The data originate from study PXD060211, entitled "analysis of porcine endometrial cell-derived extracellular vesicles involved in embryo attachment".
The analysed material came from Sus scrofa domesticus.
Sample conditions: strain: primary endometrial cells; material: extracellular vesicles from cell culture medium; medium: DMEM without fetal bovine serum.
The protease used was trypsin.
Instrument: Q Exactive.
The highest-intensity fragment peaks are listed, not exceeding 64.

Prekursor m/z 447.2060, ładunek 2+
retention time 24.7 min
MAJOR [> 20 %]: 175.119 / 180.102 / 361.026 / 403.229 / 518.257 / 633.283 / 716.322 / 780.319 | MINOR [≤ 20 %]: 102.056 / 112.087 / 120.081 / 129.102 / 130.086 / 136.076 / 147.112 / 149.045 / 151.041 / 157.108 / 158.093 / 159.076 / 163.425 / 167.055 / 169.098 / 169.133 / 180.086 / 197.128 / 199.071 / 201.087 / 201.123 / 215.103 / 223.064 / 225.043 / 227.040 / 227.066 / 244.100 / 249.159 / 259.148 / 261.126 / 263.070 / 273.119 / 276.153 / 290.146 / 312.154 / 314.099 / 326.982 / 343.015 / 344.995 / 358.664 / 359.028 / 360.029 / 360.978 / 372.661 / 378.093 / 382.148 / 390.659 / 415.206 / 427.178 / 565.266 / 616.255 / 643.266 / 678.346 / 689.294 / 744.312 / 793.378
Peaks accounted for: 175.119 y(1) +R, 290.146 y(2) +D, 403.229 y(3) +L, 518.257 y(4) +D, 633.283 y(5) +D, 780.319 y(6) +M[Oxidation], 390.659 y(6)²⁺, 261.126 b(2) +LM[Oxidation], 157.108 y(1)-H2O, 158.093 y(1)-NH3, 273.119 y(2)-NH3, 616.255 y(5)-NH3, 716.322 y(6)-CH4SO, 358.664 y(6)-CH4SO²⁺, 382.148 y(6)-NH3²⁺, 197.128 b(2)-CH4SO, 312.154 b(3)-CH4SO, 415.206 precursor-CH4SO²⁺, 112.087 imm(R-NH3)
ID: LM[Oxidation]DDLDR (secure, 98%)
Calculated monoisotopic mass: 892.3960 Da
Precursor error: +1.6 ppm
Explained intensity: 47%
Bonds covered: 6 of 6
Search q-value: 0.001
Order not shown by the fragments: none